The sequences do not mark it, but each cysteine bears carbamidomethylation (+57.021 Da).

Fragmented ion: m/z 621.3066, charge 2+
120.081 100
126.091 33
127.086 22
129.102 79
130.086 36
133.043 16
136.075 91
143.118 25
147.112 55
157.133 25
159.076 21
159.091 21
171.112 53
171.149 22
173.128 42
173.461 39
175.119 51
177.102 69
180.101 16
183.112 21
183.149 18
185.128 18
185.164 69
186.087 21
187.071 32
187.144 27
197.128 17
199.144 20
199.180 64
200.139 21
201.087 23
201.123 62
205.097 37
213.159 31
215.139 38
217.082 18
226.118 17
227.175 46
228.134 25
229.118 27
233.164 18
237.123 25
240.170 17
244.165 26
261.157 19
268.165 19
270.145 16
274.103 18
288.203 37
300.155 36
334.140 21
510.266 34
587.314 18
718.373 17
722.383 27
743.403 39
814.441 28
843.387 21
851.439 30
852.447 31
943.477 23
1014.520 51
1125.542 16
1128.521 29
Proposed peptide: IGEVEEFYQK (0.99)
Modified residues: none
Error: +0.9 ppm
Explained intensity: 25%
Cleavages seen: 5 of 9
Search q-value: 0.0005
Measured neutral mass: 1240.599 Da
Residues whose order the peaks leave open: E5-Q9
Annotation: 120.081 is imm(F), 129.102 is y1-18, 130.086 is y1-17, 136.075 is imm(Y), 143.118 is a2, 147.112 is y1, 171.112 is b2, 300.155 is b3, 843.387 is y6, 1128.521 is y9

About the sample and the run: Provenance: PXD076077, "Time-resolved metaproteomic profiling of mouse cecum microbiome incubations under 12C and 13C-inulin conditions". Mouse cecal microbial communities were incubated anaerobically in diluted medium with inulin, either unlabeled or uniformly 13C-labeled, to trace substrate assimilation into proteins by proteomic stable isotope probing. Samples were taken over a 24-hour time course (0–24 h) with biological replicates and analysed by label-free metaproteomics. Cleaved with trypsin. Acquired on Orbitrap Fusion with HCD.